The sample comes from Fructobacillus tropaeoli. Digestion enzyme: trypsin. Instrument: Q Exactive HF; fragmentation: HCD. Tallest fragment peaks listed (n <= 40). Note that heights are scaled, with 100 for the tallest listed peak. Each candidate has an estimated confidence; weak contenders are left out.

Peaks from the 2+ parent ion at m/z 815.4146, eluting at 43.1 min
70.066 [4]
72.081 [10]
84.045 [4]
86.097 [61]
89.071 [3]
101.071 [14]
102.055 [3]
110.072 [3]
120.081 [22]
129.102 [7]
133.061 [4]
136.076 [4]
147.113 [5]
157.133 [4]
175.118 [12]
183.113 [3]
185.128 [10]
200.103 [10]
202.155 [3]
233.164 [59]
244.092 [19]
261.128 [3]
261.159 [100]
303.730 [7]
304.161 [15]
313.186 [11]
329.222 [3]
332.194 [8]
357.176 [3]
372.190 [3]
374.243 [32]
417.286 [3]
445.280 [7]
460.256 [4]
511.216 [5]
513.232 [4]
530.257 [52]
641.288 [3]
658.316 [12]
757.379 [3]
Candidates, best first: {"IFLAQGENVQPEER": "confident, 99%"}
Mods: none
Elemental formula: C71H112N20O24
Monoisotopic mass: 1628.8158 Da
Cleavages seen: 8 of 13
Source protein: Phenylalanine--tRNA ligase beta subunit (pheT, A0A3F3H4E8)
Protein positions: 595-608
Species: Fructobacillus tropaeoli
Peak identities:
  70.07 imm. P
  72.08 imm. V
  84.05 imm. E-H2O
  86.10 imm. L/I
  101.07 imm. Q
  102.06 imm. E
  120.08 imm. F
  157.13 internal-LA-CO
  175.12 y(1)+
  185.13 internal-LA
  200.10 internal-AQ
  233.16 a(2)+
  244.09 internal-EN
  261.16 b(2)+
  304.16 y(2)+
  313.19 internal-LAQ
  332.19 internal-FLA
  374.24 b(3)+
  417.29 a(4)+
  445.28 b(4)+
  460.26 internal-FLAQ
  513.23 y(4)-NH3+
  530.26 y(4)+
  641.29 y(5)-NH3+
  658.32 y(5)+
  757.38 y(6)+